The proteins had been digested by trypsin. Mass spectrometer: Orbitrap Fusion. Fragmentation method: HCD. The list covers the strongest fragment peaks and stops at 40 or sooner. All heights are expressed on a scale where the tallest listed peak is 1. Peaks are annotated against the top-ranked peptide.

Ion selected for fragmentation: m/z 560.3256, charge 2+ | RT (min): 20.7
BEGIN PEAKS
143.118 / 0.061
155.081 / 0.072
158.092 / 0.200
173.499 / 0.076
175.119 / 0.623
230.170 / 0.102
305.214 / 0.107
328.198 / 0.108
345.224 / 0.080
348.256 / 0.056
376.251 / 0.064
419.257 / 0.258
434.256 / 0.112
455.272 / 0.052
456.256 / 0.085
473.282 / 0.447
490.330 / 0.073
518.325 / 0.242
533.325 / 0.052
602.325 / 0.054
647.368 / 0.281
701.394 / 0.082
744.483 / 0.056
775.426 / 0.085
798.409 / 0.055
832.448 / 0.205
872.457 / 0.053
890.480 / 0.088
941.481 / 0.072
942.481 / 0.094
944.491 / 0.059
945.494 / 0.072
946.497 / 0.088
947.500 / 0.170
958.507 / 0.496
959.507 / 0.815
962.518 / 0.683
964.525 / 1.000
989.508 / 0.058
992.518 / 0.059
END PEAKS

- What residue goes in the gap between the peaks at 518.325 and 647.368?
  A residue mass of 129.043, that of glutamate (E), matches the observed gap of 129.043.

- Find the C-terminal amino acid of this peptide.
  Residue: arginine (R).

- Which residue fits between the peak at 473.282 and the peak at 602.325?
  The step is 129.043; glutamate (E) has residue mass 129.043 and matches it.

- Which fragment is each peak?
  175.119 y1; 473.282 y4; 647.368 b3; 419.257 b1; 518.325 b2; 832.448 b5; 158.092 y1-NH3; 328.198 y3-NH3; 305.214 tag ion; 456.256 y4-NH3; 775.426 b4; 701.394 y6; 345.224 y3; 490.330 a2; 602.325 y5; 455.272 y4-H2O

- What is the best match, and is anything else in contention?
  [+304.2071]-NVEQGLR
Conf.: 99%
Runners-up: -